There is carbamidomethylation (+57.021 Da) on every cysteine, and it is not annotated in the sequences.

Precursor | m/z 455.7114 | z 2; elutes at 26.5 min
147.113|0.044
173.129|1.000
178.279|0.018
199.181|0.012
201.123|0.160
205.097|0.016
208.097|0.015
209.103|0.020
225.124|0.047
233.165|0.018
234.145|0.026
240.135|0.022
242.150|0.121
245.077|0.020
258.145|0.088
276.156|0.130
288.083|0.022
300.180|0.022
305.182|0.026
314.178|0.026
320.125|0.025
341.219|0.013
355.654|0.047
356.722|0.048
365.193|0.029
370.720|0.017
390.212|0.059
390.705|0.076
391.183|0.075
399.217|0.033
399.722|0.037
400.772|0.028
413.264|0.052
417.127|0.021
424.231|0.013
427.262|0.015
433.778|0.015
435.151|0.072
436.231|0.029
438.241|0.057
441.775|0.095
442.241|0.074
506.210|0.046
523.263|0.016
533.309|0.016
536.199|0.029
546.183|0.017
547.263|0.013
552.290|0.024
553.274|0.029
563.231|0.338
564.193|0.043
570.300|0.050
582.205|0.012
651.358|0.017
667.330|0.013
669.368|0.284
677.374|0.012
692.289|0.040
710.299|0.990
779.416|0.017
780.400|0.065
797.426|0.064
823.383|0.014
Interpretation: SLFGDDEK (very strong)
PTMs: none; Share of listed intensity explained: 64%; Organism: Homo sapiens; Observed mass: 909.408 Da; Residues the ladder does not order: none
Peak annotations: 147.113 is y(1) +K, 276.156 is y(2) +E, 391.183 is y(3) +D, 506.210 is y(4) +D, 563.231 is y(5) +G, 710.299 is y(6) +F, 355.654 is y(6)++, 823.383 is y(7) +L, 201.123 is b(2) +SL, 258.145 is y(2)-H2O, 692.289 is y(6)-H2O, 173.129 is a(2), 205.097 is int FG, 245.077 is int DE, 288.083 is int GDD, 320.125 is int FGD, 417.127 is int GDDE, 435.151 is int FGDD

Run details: Species listed for the study: Homo sapiens and Mus musculus. Experimental condition: genotype: JMJD5 catalytically dead mutant. The protein sample was treated with trypsin for digestion. The spectra come from Orbitrap Fusion Lumos, and fragmentation was by HCD.